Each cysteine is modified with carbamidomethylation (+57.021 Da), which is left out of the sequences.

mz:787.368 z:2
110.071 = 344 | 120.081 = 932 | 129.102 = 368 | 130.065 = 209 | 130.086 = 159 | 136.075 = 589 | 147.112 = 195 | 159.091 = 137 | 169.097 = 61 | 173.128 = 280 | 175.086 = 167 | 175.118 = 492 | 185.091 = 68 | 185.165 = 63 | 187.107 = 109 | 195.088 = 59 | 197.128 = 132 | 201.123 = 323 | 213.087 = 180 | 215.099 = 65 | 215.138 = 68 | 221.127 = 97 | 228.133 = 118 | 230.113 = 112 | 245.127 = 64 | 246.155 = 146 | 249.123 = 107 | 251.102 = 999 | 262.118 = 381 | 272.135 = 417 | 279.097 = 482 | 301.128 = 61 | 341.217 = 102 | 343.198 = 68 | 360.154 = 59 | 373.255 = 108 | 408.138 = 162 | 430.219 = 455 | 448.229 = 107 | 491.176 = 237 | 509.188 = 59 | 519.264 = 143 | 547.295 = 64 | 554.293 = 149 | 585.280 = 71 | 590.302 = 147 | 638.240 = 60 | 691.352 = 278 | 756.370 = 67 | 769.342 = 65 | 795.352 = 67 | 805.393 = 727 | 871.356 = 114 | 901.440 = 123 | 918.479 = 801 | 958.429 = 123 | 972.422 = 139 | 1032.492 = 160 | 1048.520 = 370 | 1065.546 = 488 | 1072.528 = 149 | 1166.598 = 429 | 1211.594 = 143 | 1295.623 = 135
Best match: DYETFLNTAAW(+15.99)AR, 90%
Modifications: oxidation on W11; Formula: C71H100N18O23; Bond coverage: 11 of 12; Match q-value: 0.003; Precursor neutral mass: 1572.721 Da; Stretches of unproven order: D1-Y2
Peak assignments: 120.08 -> imm. F, 136.08 -> imm. Y, 159.09 -> imm. W, 175.12 -> y1, 221.13 -> internal TF-28, 228.13 -> internal LN, 246.16 -> y2, 249.12 -> internal TF, 251.10 -> a2, 279.10 -> b2, 408.14 -> b3, 430.22 -> y3-18, 448.23 -> y3, 491.18 -> b4-18, 509.19 -> b4, 519.26 -> y4, 590.30 -> y5, 638.24 -> b5-18, 691.35 -> y6, 769.34 -> b6, 805.39 -> y7, 901.44 -> y8-17, 918.48 -> y8, 1048.52 -> y9-17, 1065.55 -> y9, 1166.60 -> y10, 1295.62 -> y11

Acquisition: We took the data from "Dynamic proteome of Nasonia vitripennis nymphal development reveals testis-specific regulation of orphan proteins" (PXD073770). This one is from Nasonia vitripennis. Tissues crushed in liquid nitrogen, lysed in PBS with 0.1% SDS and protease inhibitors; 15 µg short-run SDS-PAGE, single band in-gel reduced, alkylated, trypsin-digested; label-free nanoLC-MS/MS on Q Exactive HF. Protein digestion was performed with trypsin. Spectrometer: Q Exactive HF.